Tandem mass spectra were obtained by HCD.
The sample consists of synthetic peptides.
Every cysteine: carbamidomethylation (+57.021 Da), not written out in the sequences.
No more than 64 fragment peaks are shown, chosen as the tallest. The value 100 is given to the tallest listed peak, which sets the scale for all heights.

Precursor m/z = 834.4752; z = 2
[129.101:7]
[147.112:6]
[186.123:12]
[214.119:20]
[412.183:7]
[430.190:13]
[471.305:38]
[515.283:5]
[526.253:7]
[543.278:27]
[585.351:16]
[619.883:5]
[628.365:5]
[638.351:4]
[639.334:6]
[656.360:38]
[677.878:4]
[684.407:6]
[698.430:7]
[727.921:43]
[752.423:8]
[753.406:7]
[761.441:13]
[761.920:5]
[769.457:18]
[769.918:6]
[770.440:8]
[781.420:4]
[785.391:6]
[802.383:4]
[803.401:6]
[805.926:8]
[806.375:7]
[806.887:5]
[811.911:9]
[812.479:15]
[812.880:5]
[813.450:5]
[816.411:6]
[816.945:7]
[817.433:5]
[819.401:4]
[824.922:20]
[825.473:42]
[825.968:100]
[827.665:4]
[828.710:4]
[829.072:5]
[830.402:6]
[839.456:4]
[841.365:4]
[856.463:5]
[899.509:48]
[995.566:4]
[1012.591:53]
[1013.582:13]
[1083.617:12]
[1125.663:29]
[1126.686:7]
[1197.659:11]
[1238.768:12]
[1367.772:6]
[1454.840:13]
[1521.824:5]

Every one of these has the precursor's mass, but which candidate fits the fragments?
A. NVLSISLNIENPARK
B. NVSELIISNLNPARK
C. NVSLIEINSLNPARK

The peptide is NVSELIISNLNPARK (B).

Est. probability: 99%
Annotation:
  825.968 parent-NH3++
  1012.591 y9
  899.509 y8
  727.921 y13++
  825.473 parent-H2O++
  471.305 y4
  656.360 b6
  1125.663 y10
  543.278 b5
  214.119 b2
  769.457 b7
  585.351 y5
  812.479 y7
  1454.840 y13
  430.190 b4
  1083.617 b10
  1238.768 y11
  186.123 a2
  1197.659 b11
  752.423 b7-NH3
  412.183 b4-H2O
  129.101 y1-H2O
  526.253 b5-NH3
  698.430 y6
  639.334 b6-NH3
  147.112 y1
  684.407 y12++
  628.365 a6
  515.283 a5
  856.463 b8
  1521.824 b14
  619.883 y11++
  839.456 b8-NH3
  995.566 y9-NH3
  638.351 b6-H2O